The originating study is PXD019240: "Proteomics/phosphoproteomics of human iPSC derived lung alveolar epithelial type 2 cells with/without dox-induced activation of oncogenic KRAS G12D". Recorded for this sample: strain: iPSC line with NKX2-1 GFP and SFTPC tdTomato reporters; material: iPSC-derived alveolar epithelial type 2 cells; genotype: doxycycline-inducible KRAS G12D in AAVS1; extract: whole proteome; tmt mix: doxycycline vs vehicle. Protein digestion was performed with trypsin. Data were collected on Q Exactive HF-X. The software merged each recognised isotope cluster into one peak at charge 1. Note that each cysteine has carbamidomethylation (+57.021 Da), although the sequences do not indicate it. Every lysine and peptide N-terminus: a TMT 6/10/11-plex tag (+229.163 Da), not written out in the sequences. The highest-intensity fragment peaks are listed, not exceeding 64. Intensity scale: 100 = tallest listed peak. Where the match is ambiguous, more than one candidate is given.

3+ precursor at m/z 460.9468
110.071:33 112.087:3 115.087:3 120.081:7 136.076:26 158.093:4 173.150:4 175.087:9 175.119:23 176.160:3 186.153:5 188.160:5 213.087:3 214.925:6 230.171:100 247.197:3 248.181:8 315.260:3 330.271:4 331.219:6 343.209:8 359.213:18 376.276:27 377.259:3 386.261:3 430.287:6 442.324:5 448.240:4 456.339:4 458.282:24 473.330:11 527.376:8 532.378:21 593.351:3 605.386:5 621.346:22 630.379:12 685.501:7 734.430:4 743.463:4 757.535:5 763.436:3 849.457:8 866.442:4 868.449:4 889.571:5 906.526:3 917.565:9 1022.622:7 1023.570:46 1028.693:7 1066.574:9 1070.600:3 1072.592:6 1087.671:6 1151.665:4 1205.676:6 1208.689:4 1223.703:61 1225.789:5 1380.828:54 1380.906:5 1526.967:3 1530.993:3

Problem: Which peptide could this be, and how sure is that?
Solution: {"EVYLDRK": 0.99}

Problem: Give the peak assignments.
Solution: imm(R-NH3) at 112.09 | imm(Y) at 136.08 | whole tag at 230.17 | a(1)+ at 331.22 | b(1)+ at 359.21 | y(1)+ at 376.28 | a(2)+ at 430.29 | b(2)+ at 458.28 | y(2)+ at 532.38 | a(3)+ at 593.35 | b(3)+ at 621.35 | y(3)-NH3+ at 630.38 | b(4)+ at 734.43 | y(4)-NH3+ at 743.46 | b(5)+ at 849.46 | y(5)-NH3+ at 906.53 | y(6)+ at 1022.62 | p+ at 1380.83

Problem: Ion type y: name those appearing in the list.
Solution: y1, y2 and y6.